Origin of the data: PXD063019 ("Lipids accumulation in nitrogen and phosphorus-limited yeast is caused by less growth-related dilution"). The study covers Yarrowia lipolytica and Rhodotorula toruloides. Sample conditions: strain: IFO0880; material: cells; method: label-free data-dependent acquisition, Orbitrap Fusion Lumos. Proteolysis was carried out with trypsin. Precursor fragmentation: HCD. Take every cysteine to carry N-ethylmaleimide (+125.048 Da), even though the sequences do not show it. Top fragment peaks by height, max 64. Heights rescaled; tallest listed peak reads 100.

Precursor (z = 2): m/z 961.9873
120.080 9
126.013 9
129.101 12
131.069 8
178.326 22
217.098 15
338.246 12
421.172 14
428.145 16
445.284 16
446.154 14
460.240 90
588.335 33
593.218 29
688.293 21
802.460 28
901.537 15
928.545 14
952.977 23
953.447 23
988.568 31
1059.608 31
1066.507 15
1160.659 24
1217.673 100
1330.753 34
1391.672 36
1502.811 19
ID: FSADGDIGTASVTLKPTDK
Posterior probability: 99%
Alternatives: nothing close
Precursor mass error: -1.7 ppm; Share of listed intensity explained: 74%; Neutral mass: 1921.960 Da; Stretches of unproven order: F1-D4, G5-D6, T13-L14, P16-K19
Peak assignments: 120.080: immonium F, 129.101: y1-H2O, 217.098: b2-H2O, 421.172: b4, 460.240: y4, 588.335: y5, 593.218: b6, 688.293: b7-H2O, 802.460: y7, 901.537: y8, 952.977: prec-H2O(2+), 988.568: y9, 1059.608: y10, 1160.659: y11, 1217.673: y12, 1330.753: y13, 1502.811: y15